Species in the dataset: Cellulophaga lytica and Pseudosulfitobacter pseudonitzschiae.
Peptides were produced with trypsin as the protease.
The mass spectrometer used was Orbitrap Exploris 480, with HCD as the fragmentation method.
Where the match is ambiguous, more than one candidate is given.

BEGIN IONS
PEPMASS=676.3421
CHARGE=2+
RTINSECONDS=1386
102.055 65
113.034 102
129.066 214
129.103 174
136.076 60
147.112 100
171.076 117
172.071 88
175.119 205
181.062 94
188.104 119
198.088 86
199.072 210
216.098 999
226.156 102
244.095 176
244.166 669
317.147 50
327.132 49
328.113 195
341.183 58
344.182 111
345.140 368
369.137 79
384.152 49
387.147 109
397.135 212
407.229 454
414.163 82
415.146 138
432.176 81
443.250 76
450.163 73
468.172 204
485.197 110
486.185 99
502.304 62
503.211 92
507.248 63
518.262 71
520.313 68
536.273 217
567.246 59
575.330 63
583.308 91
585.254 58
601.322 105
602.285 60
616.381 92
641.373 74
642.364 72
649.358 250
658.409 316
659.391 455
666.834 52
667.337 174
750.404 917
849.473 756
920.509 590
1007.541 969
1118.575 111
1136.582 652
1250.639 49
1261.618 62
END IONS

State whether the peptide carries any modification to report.
Nope.

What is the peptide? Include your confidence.
TNESAVTIEYPK
Est. probability: 0.99
Not ruled out: none

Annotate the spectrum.
102.055 → imm E
129.103 → y(1)-H2O
136.076 → imm Y
147.112 → y(1)
188.104 → a(2)
198.088 → b(2)-H2O
199.072 → b(2)-NH3
216.098 → b(2)
226.156 → y(2)-H2O
244.095 → int(NE)
244.166 → y(2)
317.147 → a(3)
327.132 → b(3)-H2O
328.113 → b(3)-NH3
344.182 → int(TIE)
345.140 → b(3)
407.229 → y(3)
414.163 → b(4)-H2O
415.146 → b(4)-NH3
432.176 → b(4)
443.250 → int(VTIE)
485.197 → b(5)-H2O
486.185 → b(5)-NH3
503.211 → b(5)
507.248 → int(TIEY)
518.262 → y(4)-H2O
536.273 → y(4)
585.254 → b(6)-NH3
602.285 → b(6)
649.358 → y(5)
667.337 → parent-H2O++
750.404 → y(6)
849.473 → y(7)
920.509 → y(8)
1007.541 → y(9)
1118.575 → y(10)-H2O
1136.582 → y(10)
1250.639 → y(11)